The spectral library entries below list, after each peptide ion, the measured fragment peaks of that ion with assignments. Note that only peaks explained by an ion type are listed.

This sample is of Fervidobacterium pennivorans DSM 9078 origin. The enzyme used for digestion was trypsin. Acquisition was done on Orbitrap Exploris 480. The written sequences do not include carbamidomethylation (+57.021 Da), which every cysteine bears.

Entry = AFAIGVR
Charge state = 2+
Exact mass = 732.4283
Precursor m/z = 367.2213
[120.08, 1.000] imm. F
[158.09, 0.074] y1-NH3
[175.12, 0.180] y1
[191.12, 0.622] a2
[219.11, 0.319] b2
[290.15, 0.060] b3
[314.18, 0.067] y3-NH3
[331.21, 0.213] y3
[444.29, 0.266] y4
[515.33, 0.699] y5
[662.39, 0.057] y6
P(correct): 99%

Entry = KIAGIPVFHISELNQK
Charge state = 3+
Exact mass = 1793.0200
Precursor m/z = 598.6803
[120.08, 0.285] imm. F
[129.10, 1.000] y1-H2O
[130.09, 0.126] y1-NH3
[147.11, 0.209] y1
[242.15, 0.125] IAG internal
[258.14, 0.077] y2-NH3
[389.21, 0.050] y3
[481.25, 0.048] PVFH internal
[483.33, 0.073] b5
[484.76, 0.054] y8++
[594.34, 0.059] PVFHI internal
[656.35, 0.261] y11++
[718.37, 0.199] y6
[776.93, 0.079] y14++
[826.52, 0.091] b8
[831.46, 0.161] y7
[968.51, 0.119] y8
[1115.58, 0.086] y9
[1311.71, 0.154] y11
P(correct): 99%

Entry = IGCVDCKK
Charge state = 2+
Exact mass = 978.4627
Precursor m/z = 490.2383
[129.10, 0.813] y1-H2O
[130.09, 0.230] y1-NH3
[133.04, 0.300] imm. C(cam)
[143.12, 0.109] a2
[147.11, 0.780] y1
[171.11, 0.178] b2
[275.21, 0.106] y2
[331.14, 0.135] b3
[405.19, 0.264] y6++
[433.70, 0.375] y7++
[435.24, 0.256] y3
[550.27, 0.352] y4
[649.33, 0.301] y5
[809.36, 0.224] y6
[866.38, 1.000] y7
P(correct): 99%

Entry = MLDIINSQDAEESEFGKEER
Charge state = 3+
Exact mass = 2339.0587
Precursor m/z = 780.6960
[120.08, 0.145] imm. F
[175.12, 0.148] y1
[201.12, 0.264] LD-CO internal
[217.14, 1.000] a2
[228.14, 0.115] IN internal
[229.12, 0.237] LD internal
[245.13, 0.350] b2
[304.16, 0.168] y2
[342.20, 0.150] LDI internal
[360.16, 0.969] b3
[433.20, 0.132] y3
[445.25, 0.224] a4
[473.24, 0.226] b4
[618.32, 0.188] y5
[713.31, 0.097] y12++
[765.39, 0.215] y6
[768.83, 0.126] y13-NH3++
[820.86, 0.218] y14++
[869.37, 0.169] y15-NH3++
[877.88, 0.422] y15++
[894.43, 0.114] y7
[925.91, 0.093] y16-NH3++
[934.42, 0.282] y16++
[981.47, 0.342] y8
[1048.48, 0.124] y18++
[1110.51, 0.311] y9
[1239.55, 0.258] y10
[1310.59, 0.257] y11
[1425.62, 0.344] y12
[1640.71, 0.102] y14
P(correct): 99%

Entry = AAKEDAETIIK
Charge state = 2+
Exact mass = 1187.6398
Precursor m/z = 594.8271
[129.10, 1.000] y1-H2O
[130.09, 0.130] y1-NH3
[143.08, 0.061] b2
[147.11, 0.278] y1
[200.14, 0.106] AK internal
[260.20, 0.159] y2
[373.28, 0.036] y3
[382.21, 0.037] b4-H2O
[400.22, 0.065] b4
[474.33, 0.045] y4
[515.28, 0.059] y9-NH3++
[523.79, 0.179] y9++
[559.31, 0.062] y10++
[715.32, 0.038] b7
[789.43, 0.185] y7
[798.36, 0.050] b8-H2O
[816.37, 0.078] b8
[900.46, 0.078] y8-H2O
[911.45, 0.042] b9-H2O
[918.48, 0.363] y8
[929.46, 0.067] b9
[1046.58, 0.061] y9
P(correct): 99%

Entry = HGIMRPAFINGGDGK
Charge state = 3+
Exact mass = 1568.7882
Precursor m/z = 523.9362
[120.08, 0.216] imm. F
[129.10, 1.000] y1-H2O
[130.09, 0.362] y1-NH3
[147.11, 0.483] y1
[186.12, 0.182] y2-H2O
[195.09, 0.287] b2
[204.13, 0.915] y2
[319.16, 0.329] y3
[433.20, 0.094] y5
[455.74, 0.133] b8++
[547.24, 0.092] y6
[569.30, 0.101] b10++
[683.84, 0.187] b13++
[716.87, 0.364] y14++
[910.47, 0.116] b8
P(correct): 99%